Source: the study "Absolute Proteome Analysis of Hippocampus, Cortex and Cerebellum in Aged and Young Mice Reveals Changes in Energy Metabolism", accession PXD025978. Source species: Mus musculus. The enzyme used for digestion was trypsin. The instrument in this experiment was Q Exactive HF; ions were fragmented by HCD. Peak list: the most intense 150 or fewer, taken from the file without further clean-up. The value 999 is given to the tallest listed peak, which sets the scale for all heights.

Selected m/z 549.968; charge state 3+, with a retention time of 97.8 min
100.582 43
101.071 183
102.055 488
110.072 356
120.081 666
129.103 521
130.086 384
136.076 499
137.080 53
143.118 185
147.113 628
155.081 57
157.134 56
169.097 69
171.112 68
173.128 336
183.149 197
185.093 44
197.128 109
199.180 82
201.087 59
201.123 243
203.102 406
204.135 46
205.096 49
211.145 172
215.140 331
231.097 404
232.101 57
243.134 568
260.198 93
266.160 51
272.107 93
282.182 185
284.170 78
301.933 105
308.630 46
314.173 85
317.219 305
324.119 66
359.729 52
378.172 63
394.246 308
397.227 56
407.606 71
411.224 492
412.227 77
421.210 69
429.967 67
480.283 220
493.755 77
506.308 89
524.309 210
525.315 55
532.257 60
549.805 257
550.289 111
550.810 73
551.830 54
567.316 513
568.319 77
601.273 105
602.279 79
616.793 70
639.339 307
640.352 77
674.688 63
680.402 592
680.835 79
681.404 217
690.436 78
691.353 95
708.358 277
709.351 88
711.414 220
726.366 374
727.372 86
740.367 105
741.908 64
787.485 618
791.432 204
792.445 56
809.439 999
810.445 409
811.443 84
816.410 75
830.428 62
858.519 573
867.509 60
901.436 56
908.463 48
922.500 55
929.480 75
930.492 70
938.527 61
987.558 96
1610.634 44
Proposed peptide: PLAEIDSIELSYGIK
Chance of being right: 0.99
Modifications: none | Elemental formula: C75H122N16O25 | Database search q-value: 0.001 | From protein: Tenascin (Tnc, Q80YX1) | Position in protein: 826-840 | Protein's organism: Mus musculus | Residues whose order the peaks leave open: P1-L2
Fragment matches:
147.11 → y1
260.20 → y2
317.22 → y3
480.28 → y4
567.32 → y5
680.40 → y6
809.44 → y7
211.15 → b2
282.18 → b3
411.22 → b4
524.31 → b5
639.34 → b6
726.37 → b7
129.10 → y1-H2O
130.09 → y1-NH3
791.43 → y7-H2O
708.36 → b7-H2O
183.15 → a2
143.12 → internal GI-CO
171.11 → internal GI
173.13 → internal SI-CO
201.09 → internal AE
201.12 → internal SI
215.14 → internal EI-CO
243.13 → internal EI
314.17 → internal LAE
421.21 → internal LSYG
102.06 → imm. E
136.08 → imm. Y
137.08 → imm. Y M+1
412.23 → b4 M+1
525.32 → b5 M+1
568.32 → y5 M+1
681.40 → y6 M+1
727.37 → b7 M+1
810.45 → y7 M+1
811.44 → y7 M+2